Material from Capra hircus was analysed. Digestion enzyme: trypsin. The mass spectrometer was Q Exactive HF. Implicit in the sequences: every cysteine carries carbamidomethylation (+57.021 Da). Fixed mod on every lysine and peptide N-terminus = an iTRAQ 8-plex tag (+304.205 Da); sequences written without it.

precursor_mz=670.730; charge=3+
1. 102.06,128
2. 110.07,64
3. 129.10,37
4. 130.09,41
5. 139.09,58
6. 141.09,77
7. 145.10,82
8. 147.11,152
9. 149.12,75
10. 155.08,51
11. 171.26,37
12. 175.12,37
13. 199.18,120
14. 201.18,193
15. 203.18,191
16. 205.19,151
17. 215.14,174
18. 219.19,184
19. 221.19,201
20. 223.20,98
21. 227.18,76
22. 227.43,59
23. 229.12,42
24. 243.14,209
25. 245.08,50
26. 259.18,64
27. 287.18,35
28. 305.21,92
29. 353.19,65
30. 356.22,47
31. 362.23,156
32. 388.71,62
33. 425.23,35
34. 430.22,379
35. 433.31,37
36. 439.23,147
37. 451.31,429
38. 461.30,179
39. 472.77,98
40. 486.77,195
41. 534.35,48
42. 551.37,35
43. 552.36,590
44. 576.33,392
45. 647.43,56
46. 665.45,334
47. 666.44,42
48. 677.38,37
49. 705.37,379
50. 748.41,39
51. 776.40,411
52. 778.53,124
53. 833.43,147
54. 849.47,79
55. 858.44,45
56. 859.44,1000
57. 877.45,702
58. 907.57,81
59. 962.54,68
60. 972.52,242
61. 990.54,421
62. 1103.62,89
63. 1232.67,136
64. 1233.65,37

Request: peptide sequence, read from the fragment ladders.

The precursor ion at m/z 670.730 carries charge 3+, so its neutral mass is 2009.168 Da.

Reading the y ions from the C-terminus, with water plus a proton (19.018) as the start:
y1 451.31: +432.29 = K(+304.21)
y2 552.36: +101.05 = T
y3 665.45: +113.09 = L/I
y4 778.53: +113.08 = L/I
y5 907.57: +129.04 = E
From the last y ion up to MH+: 1102.61 = an unread stretch

The b ions, taken from the N-terminus, build up from a proton (1.007):
b1 362.23: +361.22 = G with the terminal +304.21
b2 461.30: +99.07 = V
b3 576.33: +115.03 = D
b4 705.37: +129.04 = E
b5 776.40: +71.03 = A
b6 877.45: +101.05 = T
b7 990.54: +113.09 = L/I
b8 1103.62: +113.08 = L/I
b9 1232.67: +129.05 = E

Matched to GVDEATIIEILTK, 2009.187 Da calc. These steps cannot tell L from I.

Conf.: 0.99
Fragment matches:
102.06 E immonium
245.08 internal DE
305.21 cleaved tag
362.23 b1
433.31 a2
451.31 y1
461.30 b2
534.35 y2-18
552.36 y2
576.33 b3
647.43 y3-18
665.45 y3
677.38 a4
705.37 b4
748.41 a5
776.40 b5
778.53 y4
859.44 b6-18
877.45 b6
907.57 y5
962.54 a7
972.52 b7-18
990.54 b7
1103.62 b8
1232.67 b9